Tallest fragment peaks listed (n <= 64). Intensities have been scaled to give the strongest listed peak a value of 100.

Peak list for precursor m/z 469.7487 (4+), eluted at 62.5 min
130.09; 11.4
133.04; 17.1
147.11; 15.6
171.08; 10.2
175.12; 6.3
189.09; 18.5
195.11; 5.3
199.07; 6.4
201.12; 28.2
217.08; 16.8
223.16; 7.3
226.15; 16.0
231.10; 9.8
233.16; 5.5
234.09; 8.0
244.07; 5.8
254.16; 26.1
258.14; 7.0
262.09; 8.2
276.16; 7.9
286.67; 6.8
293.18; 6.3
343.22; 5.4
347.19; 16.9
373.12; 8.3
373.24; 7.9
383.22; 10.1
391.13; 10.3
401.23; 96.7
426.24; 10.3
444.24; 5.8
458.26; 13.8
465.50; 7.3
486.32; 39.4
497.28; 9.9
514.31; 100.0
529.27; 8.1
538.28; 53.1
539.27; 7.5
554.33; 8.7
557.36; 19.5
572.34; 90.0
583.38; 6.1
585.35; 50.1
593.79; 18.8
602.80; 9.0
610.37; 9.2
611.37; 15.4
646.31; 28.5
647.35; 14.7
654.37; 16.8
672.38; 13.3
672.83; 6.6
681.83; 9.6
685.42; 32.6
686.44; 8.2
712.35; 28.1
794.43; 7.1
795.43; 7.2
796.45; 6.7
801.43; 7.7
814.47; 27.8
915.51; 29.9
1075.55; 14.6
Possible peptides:
1) RPFLASEC[+57.0215]TELPKAEK (high, 99%)
Calculated monoisotopic mass: 1874.9560 Da | Precursor error: +5.1 ppm | Matched intensity: 84% | Source protein: Pre-mRNA-splicing factor ISY1 homolog (ISY1, Q9ULR0) | Order taken from the database: R1-P2, P12-K13
Labelled peaks:
130.09; 11.4 y1-NH3
133.04; 17.1 Imm-C(cam)
147.11; 15.6 y1
171.08; 10.2 ?
175.12; 6.3 ?
189.09; 18.5 int(SE-CO)
195.11; 5.3 ?
199.07; 6.4 int(SE-H2O)
201.12; 28.2 ?
217.08; 16.8 int(SE)
223.16; 7.3 ?
226.15; 16.0 int(PK)
231.10; 9.8 int(TE)
233.16; 5.5 ?
234.09; 8.0 int(C[+57.0215]T-CO)
244.07; 5.8 int(C[+57.0215]T-H2O)
254.16; 26.1 b2
258.14; 7.0 y2-H2O
262.09; 8.2 int(C[+57.0215]T)
276.16; 7.9 y2
286.67; 6.8 y5++
293.18; 6.3 b5++
343.22; 5.4 y6++
347.19; 16.9 y3
373.12; 8.3 int(EC[+57.0215]T-H2O)
373.24; 7.9 a3
383.22; 10.1 b3-H2O
391.13; 10.3 int(EC[+57.0215]T)
401.23; 96.7 b3
426.24; 10.3 int(PKAE)
444.24; 5.8 ?
458.26; 13.8 y8++
465.50; 7.3 ?
486.32; 39.4 a4
497.28; 9.9 b4-NH3
514.31; 100.0 b4
529.27; 8.1 y9-H2O++
538.28; 53.1 y9++
539.27; 7.5 ?
554.33; 8.7 y5-H2O
557.36; 19.5 a5
572.34; 90.0 y5
583.38; 6.1 ?
585.35; 50.1 b5
593.79; 18.8 y10-H2O++
602.80; 9.0 y10++
610.37; 9.2 ?
611.37; 15.4 ?
646.31; 28.5 y11++
647.35; 14.7 ?
654.37; 16.8 b6-H2O
672.38; 13.3 b6
672.83; 6.6 y12-H2O++
681.83; 9.6 y12++
685.42; 32.6 y6
686.44; 8.2 ?
712.35; 28.1 ?
794.43; 7.1 ?
795.43; 7.2 ?
796.45; 6.7 y7-H2O
801.43; 7.7 b7
814.47; 27.8 y7
915.51; 29.9 y8
1075.55; 14.6 y9

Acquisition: Species sampled: Homo sapiens. Experimental condition: strain: HEK293T; material: cells. Proteolysis: trypsin. Fragmentation mode: HCD.